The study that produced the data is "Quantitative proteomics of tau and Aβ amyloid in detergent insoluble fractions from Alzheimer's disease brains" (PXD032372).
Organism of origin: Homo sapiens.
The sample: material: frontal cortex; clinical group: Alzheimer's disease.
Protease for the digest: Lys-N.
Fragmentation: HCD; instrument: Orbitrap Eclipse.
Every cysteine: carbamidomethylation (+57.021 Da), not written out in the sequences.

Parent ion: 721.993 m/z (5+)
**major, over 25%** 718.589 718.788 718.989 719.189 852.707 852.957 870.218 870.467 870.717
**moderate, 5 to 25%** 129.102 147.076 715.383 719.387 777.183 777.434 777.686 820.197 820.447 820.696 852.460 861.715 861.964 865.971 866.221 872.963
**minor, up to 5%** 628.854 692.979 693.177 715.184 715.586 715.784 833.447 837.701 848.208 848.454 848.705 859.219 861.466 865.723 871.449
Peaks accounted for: none
Candidates, best first: unassigned